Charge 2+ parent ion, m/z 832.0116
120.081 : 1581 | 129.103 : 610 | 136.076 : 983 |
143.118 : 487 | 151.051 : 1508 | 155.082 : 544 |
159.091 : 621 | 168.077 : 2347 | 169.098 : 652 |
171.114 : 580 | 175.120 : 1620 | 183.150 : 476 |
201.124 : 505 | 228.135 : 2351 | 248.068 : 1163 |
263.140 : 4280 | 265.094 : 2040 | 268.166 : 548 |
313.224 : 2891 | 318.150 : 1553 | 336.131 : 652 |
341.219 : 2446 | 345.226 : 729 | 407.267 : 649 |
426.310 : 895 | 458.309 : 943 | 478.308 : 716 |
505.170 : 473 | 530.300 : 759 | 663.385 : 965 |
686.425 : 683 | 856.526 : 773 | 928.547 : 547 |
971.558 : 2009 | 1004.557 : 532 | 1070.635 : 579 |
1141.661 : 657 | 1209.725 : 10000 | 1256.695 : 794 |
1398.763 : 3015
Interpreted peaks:
y1: 175.12
y3: 345.23
y6: 686.43
y8: 928.55
y11: 1209.73
b2: 171.11
b3: 228.14
b4: 341.22
a2: 143.12
a4: 313.22
Match: LGGLIPALEIILDAVR, 99%
Modifications: none; Monoisotopic mass: 1662.0080 Da; Cleavages seen: 8 of 15; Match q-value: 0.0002; Source protein: Aminodeoxyfutalosine deaminase (SRIMR7_22205, A0ABY3Z525); Residues: 111-126; Measured neutral mass: 1662.009 Da

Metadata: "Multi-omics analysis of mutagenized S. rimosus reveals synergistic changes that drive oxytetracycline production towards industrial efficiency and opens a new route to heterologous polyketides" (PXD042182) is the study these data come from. Sample from Streptomyces rimosus subsp. rimosus. Glass-bead lysis in ammonium bicarbonate, trifluoroethanol, DTT/iodoacetamide, trypsin digestion, SepPak cleanup; nanoLC C18 67 min gradient on Q Exactive Plus, data-dependent top 10 HCD; MaxQuant label-free quantification. Sample details: material: cells. The peptides come from proteins digested with trypsin. Charge deconvolution was applied to those fragments whose charge was readable.